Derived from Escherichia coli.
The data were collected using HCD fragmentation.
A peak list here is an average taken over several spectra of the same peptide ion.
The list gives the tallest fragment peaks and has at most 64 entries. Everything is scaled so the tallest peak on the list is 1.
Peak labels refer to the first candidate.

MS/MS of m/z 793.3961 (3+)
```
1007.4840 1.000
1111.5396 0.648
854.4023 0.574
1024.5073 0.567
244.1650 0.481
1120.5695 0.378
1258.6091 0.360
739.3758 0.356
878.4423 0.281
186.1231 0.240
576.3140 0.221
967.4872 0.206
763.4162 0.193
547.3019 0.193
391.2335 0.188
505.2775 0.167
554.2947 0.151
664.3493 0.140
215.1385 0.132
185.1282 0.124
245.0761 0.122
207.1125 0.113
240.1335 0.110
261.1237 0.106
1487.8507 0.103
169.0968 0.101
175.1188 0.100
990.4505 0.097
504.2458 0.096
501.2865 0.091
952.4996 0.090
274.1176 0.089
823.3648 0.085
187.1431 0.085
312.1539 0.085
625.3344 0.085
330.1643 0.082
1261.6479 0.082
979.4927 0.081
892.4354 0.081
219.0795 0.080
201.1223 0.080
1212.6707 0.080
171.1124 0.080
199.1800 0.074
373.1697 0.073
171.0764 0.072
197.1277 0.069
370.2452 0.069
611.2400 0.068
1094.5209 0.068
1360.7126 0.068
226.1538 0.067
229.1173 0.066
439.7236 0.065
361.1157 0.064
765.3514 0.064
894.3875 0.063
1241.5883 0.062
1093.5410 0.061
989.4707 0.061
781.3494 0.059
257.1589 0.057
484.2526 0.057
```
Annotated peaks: 1007.4840 -> b8, 1111.5396 -> y10, 854.4023 -> y7, 1024.5073 -> y9, 244.1650 -> y2, 1120.5695 -> b9, 1258.6091 -> y11, 739.3758 -> y6, 878.4423 -> b7, 576.3140 -> y5, 967.4872 -> y8, 763.4162 -> b6, 391.2335 -> y3, 505.2775 -> y4, 664.3493 -> b5, 185.1282 -> b2, 245.0761 -> DE internal, 990.4505 -> b8-NH3, 504.2458 -> b8++, 501.2865 -> b4, 979.4927 -> a8, 201.1223 -> LD-CO internal, 171.1124 -> GL internal, 373.1697 -> SGLD internal, 370.2452 -> b3, 1094.5209 -> y10-NH3, 226.1538 -> y2-H2O, 229.1173 -> LD internal, 439.7236 -> b7++, 1241.5883 -> y11-NH3, 989.4707 -> b8-H2O, 257.1589 -> AK[Carbamidomethyl] internal
What it could be:
- IAK[Carbamidomethyl]MYVDEIFSGLDYANFPK 40%
- IAKM[Carbamidomethyl]YVDEIFSGLDYANFPK 40%
- [Carbamidomethyl]-IAKMYVDEIFSGLDYANFPK 20%
The site of the modification is ambiguous.